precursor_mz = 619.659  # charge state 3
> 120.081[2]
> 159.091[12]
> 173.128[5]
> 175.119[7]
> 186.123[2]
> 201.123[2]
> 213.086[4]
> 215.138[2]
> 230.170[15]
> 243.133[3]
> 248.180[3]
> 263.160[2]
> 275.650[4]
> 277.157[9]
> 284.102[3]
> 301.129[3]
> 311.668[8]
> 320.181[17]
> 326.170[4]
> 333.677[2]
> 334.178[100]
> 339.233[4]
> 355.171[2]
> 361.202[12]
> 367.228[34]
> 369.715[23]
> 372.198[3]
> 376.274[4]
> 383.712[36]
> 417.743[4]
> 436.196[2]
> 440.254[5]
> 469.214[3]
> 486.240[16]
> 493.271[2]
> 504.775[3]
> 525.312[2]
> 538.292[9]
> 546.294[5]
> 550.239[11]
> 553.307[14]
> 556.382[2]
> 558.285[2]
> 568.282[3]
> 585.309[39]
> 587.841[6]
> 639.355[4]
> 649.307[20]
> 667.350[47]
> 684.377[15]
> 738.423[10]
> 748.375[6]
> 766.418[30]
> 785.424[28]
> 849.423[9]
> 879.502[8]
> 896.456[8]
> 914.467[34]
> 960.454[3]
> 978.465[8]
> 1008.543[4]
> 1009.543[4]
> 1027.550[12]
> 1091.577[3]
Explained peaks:
b3++: 334.178
b3: 667.350
y5-CH4SO: 585.309
b4++: 383.712
b1: 367.228
y8-CH4SO: 914.467
b4: 766.418
y7-CH4SO: 785.424
y5: 649.307
y4-CH4SO: 486.240
whole tag: 230.170
y6-CH4SO: 684.377
b2: 553.307
y9-CH4SO: 1027.550
immonium W: 159.091
y4: 550.239
a4: 738.423
b2++: 277.157
y7: 849.423
b5: 879.502
y8: 978.465
y1: 175.119
y6: 748.375
internal-TV-CO: 173.128
b5++: 440.254
b7-H2O++: 546.294
a1: 339.233
b6 iso1: 1009.543
a3: 639.355
b6: 1008.543
y3-CH4SO: 372.198
b6++: 504.775
internal-LE: 243.133
b7-H2O: 1091.577
internal-WN: 301.129
y8-H2O: 960.454
a2: 525.312
y3: 436.196
internal-TV: 201.123
internal-LE-CO: 215.138
Possible sequences: {"(+229.16)-HWNVLETVVNNM(+15.99)R": "very strong"}
Mods: a TMT 6/10/11-plex tag on the N-terminus and oxidation on M12 | Formula: C78[13C]4H130N23[15N]O23S | Calculated monoisotopic mass: 1855.9566 Da | Share of listed intensity explained: 81% | Protein: RH26533p (Dmel\CG31769, Q8SZK5) | Taxon: Drosophila melanogaster | Precursor neutral mass: 1855.955 Da

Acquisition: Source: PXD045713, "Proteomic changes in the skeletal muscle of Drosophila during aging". The sample was obtained from Drosophila melanogaster. The sample: run type: fraction series; strain: w1118; material: thorax (skeletal muscle), male; mixed conditions: age 1 week and 8 weeks; fraction: 5. Peptides were generated by digestion with trypsin. Fragment spectra were generated by HCD and measured on Orbitrap Fusion.